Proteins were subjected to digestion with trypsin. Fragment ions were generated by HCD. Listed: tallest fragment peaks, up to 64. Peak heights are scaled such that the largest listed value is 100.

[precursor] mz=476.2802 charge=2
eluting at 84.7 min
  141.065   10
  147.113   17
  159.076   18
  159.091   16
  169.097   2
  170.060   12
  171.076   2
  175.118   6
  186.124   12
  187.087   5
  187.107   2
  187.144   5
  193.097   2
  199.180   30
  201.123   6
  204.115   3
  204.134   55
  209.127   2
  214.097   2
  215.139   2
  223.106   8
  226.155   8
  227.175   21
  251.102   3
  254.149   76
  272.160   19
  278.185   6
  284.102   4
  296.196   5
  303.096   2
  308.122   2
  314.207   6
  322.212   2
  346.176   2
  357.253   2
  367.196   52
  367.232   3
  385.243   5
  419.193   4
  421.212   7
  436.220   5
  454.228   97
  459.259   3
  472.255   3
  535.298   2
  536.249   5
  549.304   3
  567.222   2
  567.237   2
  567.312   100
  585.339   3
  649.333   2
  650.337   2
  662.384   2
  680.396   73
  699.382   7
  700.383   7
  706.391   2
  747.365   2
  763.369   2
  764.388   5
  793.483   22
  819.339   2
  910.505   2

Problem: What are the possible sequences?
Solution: GTLLISYGK (99%)

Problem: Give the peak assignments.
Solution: 141.065 [b2-H2O] | 147.113 [y1] | 159.076 [b2] | 186.124 [y2-H2O] | 187.107 [y2-NH3] | 187.144 [int(TL-CO)] | 199.180 [int(LL-CO)] | 201.123 [int(IS)] | 204.134 [y2] | 215.139 [int(TL)] | 223.106 [int(SY-CO)] | 227.175 [int(LL)] | 251.102 [int(SY)] | 254.149 [b3-H2O] | 272.160 [b3] | 296.196 [int(LIS-H2O)] | 308.122 [int(SYG)] | 314.207 [int(LIS)] | 367.196 [y3] | 367.232 [b4-H2O] | 385.243 [b4] | 436.220 [y4-H2O] | 454.228 [y4] | 549.304 [y5-H2O] | 567.312 [y5] | 662.384 [y6-H2O] | 680.396 [y6] | 793.483 [y7]

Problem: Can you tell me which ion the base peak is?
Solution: The ion y5 gives the peak at m/z 567.312; it corresponds to the last 5 residues (ISYGK), charge 1+.

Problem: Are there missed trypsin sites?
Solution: Count: 0.